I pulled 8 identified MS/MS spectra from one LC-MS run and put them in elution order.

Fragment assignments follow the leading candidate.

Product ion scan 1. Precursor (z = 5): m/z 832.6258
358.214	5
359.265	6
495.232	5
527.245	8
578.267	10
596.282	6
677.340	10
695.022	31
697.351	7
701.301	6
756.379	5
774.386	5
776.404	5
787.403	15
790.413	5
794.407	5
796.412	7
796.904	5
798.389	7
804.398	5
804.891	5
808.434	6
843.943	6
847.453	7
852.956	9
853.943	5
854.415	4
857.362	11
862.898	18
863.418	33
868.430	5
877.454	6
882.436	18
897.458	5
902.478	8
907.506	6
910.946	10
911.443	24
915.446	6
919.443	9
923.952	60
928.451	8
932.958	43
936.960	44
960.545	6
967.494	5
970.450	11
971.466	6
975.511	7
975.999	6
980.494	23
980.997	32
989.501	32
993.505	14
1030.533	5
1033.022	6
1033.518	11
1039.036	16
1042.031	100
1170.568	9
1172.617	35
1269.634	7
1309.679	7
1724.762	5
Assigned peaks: 359.265 is y3, 847.453 is y8, 960.545 is y9, 1172.617 is y11, 1309.679 is y12, 936.960 is y17^2, 993.505 is y18^2, 1042.031 is y19^2, 695.022 is y19^3, 857.362 is b8, 970.450 is b9, 1170.568 is b11, 1269.634 is b12, 882.436 is b18^2, 932.958 is b19^2, 989.501 is b20^2, 1039.036 is b21^2, 854.415 is y16-H2O^2, 928.451 is y17-NH3^2, 1033.022 is y19-H2O^2, 1033.518 is y19-NH3^2, 527.245 is b10-H2O^2, 923.952 is b19-H2O^2, 980.494 is b20-H2O^2, 358.214 is internal PLF, 697.351 is internal PKDENI, 980.997 is b20-H2O^2+i
Candidates, best first:
* GTDPKDENITVVGGHSGVTIVPLFSQSNHPDLSSNAELVK (0.90)
Modified residues: none; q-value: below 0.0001; Species: Gibberella zeae; Order not fixed by the main ion series: G1-N8, T10-V11, G13-V18, F24-N28, P30-D31, S33-E37, L38-K40

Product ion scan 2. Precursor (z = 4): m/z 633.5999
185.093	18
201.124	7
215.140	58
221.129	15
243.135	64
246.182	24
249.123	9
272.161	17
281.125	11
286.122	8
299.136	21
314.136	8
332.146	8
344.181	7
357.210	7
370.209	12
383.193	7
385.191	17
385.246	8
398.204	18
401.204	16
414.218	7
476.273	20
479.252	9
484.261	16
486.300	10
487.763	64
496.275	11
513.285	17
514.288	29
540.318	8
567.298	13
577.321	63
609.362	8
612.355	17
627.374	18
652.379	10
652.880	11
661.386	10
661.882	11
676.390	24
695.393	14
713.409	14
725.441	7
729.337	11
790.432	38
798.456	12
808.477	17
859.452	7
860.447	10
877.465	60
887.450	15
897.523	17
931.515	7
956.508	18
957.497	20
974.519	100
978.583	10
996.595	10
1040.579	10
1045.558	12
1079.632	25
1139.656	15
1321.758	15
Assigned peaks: 246.182 is y2, 476.273 is y4, 577.321 is y5, 676.390 is y6, 790.432 is y7, 877.465 is y8, 974.519 is y9, 487.763 is y9^2, 1045.558 is y10, 243.135 is b2, 344.181 is b3, 401.204 is b4, 514.288 is b5, 627.374 is b6, 1040.579 is b10, 1139.656 is b11, 859.452 is y8-H2O, 860.447 is y8-NH3, 956.508 is y9-H2O, 957.497 is y9-NH3, 479.252 is y9-NH3^2, 383.193 is b4-H2O, 496.275 is b5-H2O, 609.362 is b6-H2O, 1321.758 is b13-H2O, 661.386 is b13-H2O^2, 661.882 is b13-NH3^2, 215.140 is a2, 185.093 is internal PS, 201.124 is internal VT, 221.129 is internal TF-CO, 249.123 is internal TF, 272.161 is internal TGI, 281.125 is internal PSN-H2O, 286.122 is internal PGM, 299.136 is internal PSN, 314.136 is internal TTE-H2O, 332.146 is internal TTE, 385.191 is internal PGMV, 385.246 is internal TGII, 398.204 is internal PSNV, 414.218 is internal KPGM, 484.261 is internal PGMVV
Candidates, best first:
* IETGIIKPGMVVTFAPSNVTTEVK (0.99)
Modified residues: none; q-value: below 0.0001; Order not fixed by the main ion series: I1-E2, K7-M10, V12-F14, T21-E22, V23-K24

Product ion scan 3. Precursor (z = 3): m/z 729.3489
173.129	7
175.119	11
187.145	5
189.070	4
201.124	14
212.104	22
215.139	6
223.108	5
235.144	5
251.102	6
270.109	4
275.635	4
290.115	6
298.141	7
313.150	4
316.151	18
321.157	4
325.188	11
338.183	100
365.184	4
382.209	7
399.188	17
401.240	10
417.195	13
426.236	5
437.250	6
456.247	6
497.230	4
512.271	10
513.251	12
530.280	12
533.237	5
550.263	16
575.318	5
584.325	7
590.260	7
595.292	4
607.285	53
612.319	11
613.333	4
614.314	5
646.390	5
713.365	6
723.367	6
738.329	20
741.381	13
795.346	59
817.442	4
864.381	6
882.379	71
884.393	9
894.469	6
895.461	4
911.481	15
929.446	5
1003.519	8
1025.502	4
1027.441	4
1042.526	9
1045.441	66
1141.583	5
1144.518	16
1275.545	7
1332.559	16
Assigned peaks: 175.119 is y1, 338.183 is y2, 550.263 is y4, 275.635 is y4^2, 607.285 is y5, 738.329 is y6, 795.346 is y7, 882.379 is y8, 1045.441 is y9, 1144.518 is y10, 1275.545 is y11, 201.124 is b2, 316.151 is b3, 530.280 is b5, 741.381 is b7, 911.481 is b9, 1042.526 is b10, 1141.583 is b11, 321.157 is y2-NH3, 533.237 is y4-NH3, 590.260 is y5-NH3, 1027.441 is y9-H2O, 298.141 is b3-H2O, 512.271 is b5-H2O, 723.367 is b7-H2O, 1025.502 is b10-NH3, 173.129 is a2, 187.145 is internal IT-CO, 189.070 is internal GM, 212.104 is internal PN, 215.139 is internal IT, 223.108 is internal YS-CO, 251.102 is internal YS, 270.109 is internal GPD, 313.150 is internal TPN, 325.188 is internal PNI, 382.209 is internal PNIG, 417.195 is internal SDIT, 426.236 is internal ITPN, 513.251 is internal PNIGM, 612.319 is internal PNIGMV
Candidates, best first:
* ISDITPNIGMVYSGMGPDYR (0.95)
Modified residues: none; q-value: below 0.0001; Species: Gibberella zeae; Order not fixed by the main ion series: I1-S2, I4-T5, P6-N7, I8-G9, P17-D18

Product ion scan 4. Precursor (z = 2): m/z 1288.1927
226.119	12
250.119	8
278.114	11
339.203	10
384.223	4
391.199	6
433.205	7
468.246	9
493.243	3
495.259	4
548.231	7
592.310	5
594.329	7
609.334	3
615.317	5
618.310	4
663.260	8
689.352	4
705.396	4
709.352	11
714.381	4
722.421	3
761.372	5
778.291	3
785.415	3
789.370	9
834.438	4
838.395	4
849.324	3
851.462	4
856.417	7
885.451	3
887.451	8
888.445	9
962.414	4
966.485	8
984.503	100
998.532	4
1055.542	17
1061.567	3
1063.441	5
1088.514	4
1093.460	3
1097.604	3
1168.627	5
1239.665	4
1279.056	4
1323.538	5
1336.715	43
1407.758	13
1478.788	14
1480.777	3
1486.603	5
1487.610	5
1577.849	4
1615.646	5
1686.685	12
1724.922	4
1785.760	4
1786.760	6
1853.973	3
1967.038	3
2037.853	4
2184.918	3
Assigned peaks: 618.310 is y5, 689.352 is y6, 887.451 is y8, 984.503 is y9, 1055.542 is y10, 1478.788 is y15, 1577.849 is y16, 1724.922 is y17, 1853.973 is y18, 1967.038 is y19, 384.223 is b4, 609.334 is b6, 722.421 is b7, 851.462 is b8, 998.532 is b9, 1097.604 is b10, 1168.627 is b11, 1239.665 is b12, 1336.715 is b13, 1407.758 is b14, 966.485 is y9-H2O, 592.310 is b6-NH3, 705.396 is b7-NH3, 834.438 is b8-NH3, 226.119 is internal PQ, 339.203 is internal PQL, 468.246 is internal PQLE, 495.259 is internal PPTAQ, 594.329 is internal PPTAQV, 615.317 is internal PQLEF, 714.381 is internal PQLEFV
Candidates, best first:
* LVGNPQLEFVAAPALAPPTAQVDEK (0.99)
Modified residues: none; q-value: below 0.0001; Species: Gibberella zeae; Order not fixed by the main ion series: L1-N4, P5-Q6, P18-T19, Q21-K25

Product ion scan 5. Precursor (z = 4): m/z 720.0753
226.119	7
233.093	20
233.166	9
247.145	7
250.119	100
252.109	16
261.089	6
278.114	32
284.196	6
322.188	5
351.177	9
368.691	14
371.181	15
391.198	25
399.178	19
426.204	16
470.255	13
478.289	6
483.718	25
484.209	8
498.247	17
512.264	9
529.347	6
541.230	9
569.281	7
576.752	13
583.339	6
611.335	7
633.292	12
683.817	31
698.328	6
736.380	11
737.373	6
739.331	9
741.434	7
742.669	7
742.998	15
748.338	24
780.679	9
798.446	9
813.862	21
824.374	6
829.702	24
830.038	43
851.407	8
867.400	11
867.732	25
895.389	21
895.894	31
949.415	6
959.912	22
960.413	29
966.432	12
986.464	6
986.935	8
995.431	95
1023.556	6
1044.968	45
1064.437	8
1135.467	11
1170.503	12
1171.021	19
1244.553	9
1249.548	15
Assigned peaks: 322.188 is y2, 478.289 is y3, 736.380 is y5, 368.691 is y5^2, 851.407 is y6, 426.204 is y6^2, 966.432 is y7, 483.718 is y7^2, 541.230 is y8^2, 576.752 is y9^2, 633.292 is y10^2, 683.817 is y11^2, 748.338 is y12^2, 813.862 is y13^2, 895.389 is y14^2, 959.912 is y15^2, 995.431 is y16^2, 1044.968 is y17^2, 742.669 is y18^3, 780.679 is y20^3, 829.702 is y21^3, 867.400 is y22^3, 278.114 is b2, 391.198 is b3, 1064.437 is y8-NH3, 1135.467 is y9-NH3, 739.331 is y12-H2O^2, 261.089 is b2-NH3, 250.119 is a2, 252.109 is internal GGH, 351.177 is internal GGHV, 399.178 is internal FGGH, 742.998 is y18^3+i, 830.038 is y21^3+i, 867.732 is y22^3+i, 895.894 is y14^2+i, 960.413 is y15^2+i
Candidates, best first:
* NYIFGGHVAEYMETLADDDEERFR (0.99)
Modified residues: none; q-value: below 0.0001; Species: Gibberella zeae; Order not fixed by the main ion series: N1-Y2, F23-R24

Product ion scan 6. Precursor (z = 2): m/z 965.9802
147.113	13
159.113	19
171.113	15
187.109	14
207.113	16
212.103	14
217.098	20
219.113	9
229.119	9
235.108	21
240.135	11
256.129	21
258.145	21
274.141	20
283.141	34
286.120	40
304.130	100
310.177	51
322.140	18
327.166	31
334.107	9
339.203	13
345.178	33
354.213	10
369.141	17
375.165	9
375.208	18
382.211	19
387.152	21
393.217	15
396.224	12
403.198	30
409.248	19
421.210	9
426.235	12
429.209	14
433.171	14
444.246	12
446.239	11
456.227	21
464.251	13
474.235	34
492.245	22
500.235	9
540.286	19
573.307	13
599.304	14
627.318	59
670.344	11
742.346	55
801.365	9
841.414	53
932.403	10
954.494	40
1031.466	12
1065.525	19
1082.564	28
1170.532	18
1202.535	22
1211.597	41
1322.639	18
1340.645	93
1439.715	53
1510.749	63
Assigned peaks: 147.113 is y1, 310.177 is y2, 409.248 is y3, 540.286 is y4, 627.318 is y5, 742.346 is y6, 841.414 is y7, 954.494 is y8, 1082.564 is y9, 1211.597 is y10, 1340.645 is y11, 1439.715 is y12, 1510.749 is y13, 235.108 is b2, 322.140 is b3, 421.210 is b4, 492.245 is b5, 1065.525 is y9-NH3, 1322.639 is y11-H2O, 217.098 is b2-H2O, 304.130 is b3-H2O, 403.198 is b4-H2O, 474.235 is b5-H2O, 573.307 is b6-H2O, 207.113 is a2, 393.217 is a4, 464.251 is a5, 159.113 is internal SV-CO, 171.113 is internal VA, 187.109 is internal SV, 229.119 is internal VE, 240.135 is internal SVA-H2O, 256.129 is internal SSV-H2O, 258.145 is internal SVA, 274.141 is internal SSV, 334.107 is internal DSM, 345.178 is internal SSVA, 369.141 is internal EEQ-H2O, 387.152 is internal EEQ, 500.235 is internal EEQI
Candidates, best first:
* FSSVAVEEQIVDSMVYK (0.99)
Modified residues: none; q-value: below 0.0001; Species: Gibberella zeae; Order not fixed by the main ion series: F1-S2

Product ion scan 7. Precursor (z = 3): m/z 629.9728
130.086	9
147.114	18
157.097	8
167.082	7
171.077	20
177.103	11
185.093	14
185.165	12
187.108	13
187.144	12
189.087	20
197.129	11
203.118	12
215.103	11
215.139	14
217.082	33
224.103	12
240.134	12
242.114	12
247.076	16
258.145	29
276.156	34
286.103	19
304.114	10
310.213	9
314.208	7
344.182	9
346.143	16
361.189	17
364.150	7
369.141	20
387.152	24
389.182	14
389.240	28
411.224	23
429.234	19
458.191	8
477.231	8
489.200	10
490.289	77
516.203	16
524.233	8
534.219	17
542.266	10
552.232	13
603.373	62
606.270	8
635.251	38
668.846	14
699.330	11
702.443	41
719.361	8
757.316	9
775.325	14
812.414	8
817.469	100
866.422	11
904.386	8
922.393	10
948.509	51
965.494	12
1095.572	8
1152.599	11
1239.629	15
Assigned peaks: 147.114 is y1, 276.156 is y2, 389.240 is y3, 490.289 is y4, 603.373 is y5, 702.443 is y6, 817.469 is y7, 948.509 is y8, 1095.572 is y9, 1152.599 is y10, 1239.629 is y11, 668.846 is y12^2, 217.082 is b2, 304.114 is b3, 552.232 is b5, 130.086 is y1-NH3, 258.145 is y2-H2O, 286.103 is b3-H2O, 387.152 is b4-H2O, 534.219 is b5-H2O, 775.325 is b8-H2O, 922.393 is b9-H2O, 189.087 is a2, 524.233 is a5, 157.097 is internal PS-CO, 167.082 is internal PS-H2O, 185.093 is internal PS, 187.108 is internal DV-CO, 187.144 is internal IT-CO, 197.129 is internal IT-H2O, 215.103 is internal DV, 215.139 is internal IT, 224.103 is internal PSG-H2O, 242.114 is internal PSG, 247.076 is internal MD, 314.208 is internal VIT, 344.182 is internal TIE, 346.143 is internal MDV, 389.182 is internal FPSG, 429.234 is internal DVIT, 635.251 is internal PSGFMD
Candidates, best first:
* TDSTFPSGFMDVITIEK (0.99)
Modified residues: none; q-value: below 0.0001; Species: Gibberella zeae; Order not fixed by the main ion series: T1-D2, T4-F5

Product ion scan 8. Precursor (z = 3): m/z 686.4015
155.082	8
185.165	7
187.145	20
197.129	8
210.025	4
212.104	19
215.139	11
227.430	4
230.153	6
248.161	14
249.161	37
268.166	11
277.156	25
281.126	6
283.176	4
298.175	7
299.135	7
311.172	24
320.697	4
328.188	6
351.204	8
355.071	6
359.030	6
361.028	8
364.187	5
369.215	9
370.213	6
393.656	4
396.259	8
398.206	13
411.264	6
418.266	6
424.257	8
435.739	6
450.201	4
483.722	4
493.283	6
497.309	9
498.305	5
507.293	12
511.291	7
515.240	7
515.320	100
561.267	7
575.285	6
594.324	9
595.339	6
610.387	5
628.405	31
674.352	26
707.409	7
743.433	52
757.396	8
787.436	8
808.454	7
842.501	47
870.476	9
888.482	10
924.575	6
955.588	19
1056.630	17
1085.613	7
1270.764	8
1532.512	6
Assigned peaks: 248.161 is y2, 418.266 is y4, 515.320 is y5, 628.405 is y6, 743.433 is y7, 842.501 is y8, 955.588 is y9, 1056.630 is y10, 1270.764 is y12, 277.156 is b2, 364.187 is b3, 575.285 is b5, 674.352 is b6, 787.436 is b7, 888.482 is b8, 230.153 is y2-H2O, 497.309 is y5-H2O, 870.476 is b8-H2O, 249.161 is a2, 155.082 is internal PG, 187.145 is internal LT-CO, 197.129 is internal LT-H2O, 212.104 is internal PN, 215.139 is internal LT, 268.166 is internal LPG, 281.126 is internal SPN-H2O, 299.135 is internal SPN, 311.172 is internal PNV, 328.188 is internal LVD, 369.215 is internal PGLT, 398.206 is internal SPNV, 424.257 is internal PNVL
Candidates, best first:
* IYSPNVLTLTLVDLPGLTK (0.99)
Modified residues: none; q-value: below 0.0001; Species: Gibberella zeae; Order not fixed by the main ion series: I1-Y2, P4-N5, G16-L17, T18-K19

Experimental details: Source organism: Fusarium graminearum. Sample details: extract: stress granule-enriched fraction. The protein sample was treated with trypsin for digestion. Measurements were performed with Q Exactive as the instrument.